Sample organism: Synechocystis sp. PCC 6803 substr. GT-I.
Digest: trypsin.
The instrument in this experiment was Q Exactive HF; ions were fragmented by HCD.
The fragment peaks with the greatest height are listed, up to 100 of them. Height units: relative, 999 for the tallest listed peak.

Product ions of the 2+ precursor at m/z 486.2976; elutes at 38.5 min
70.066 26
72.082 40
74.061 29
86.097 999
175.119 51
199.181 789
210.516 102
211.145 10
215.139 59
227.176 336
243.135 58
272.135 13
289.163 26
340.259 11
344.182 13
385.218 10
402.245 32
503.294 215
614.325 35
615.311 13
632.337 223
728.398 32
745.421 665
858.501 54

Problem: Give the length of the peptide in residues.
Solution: Residue count: 8.

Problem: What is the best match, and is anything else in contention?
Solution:
1. IILETLNR: 99%

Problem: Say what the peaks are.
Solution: imm(T) (74.061) | imm(L/I) (86.097) | y1 (175.119) | a2 (199.181) | int(TL) (215.139) | b2 (227.176) | int(LE) (243.135) | y2-NH3 (272.135) | y2 (289.163) | b3 (340.259) | int(LET) (344.182) | y3-NH3 (385.218) | y3 (402.245) | y4 (503.294) | y5-H2O (614.325) | y5-NH3 (615.311) | y5 (632.337) | y6-NH3 (728.398) | y6 (745.421) | y7 (858.501)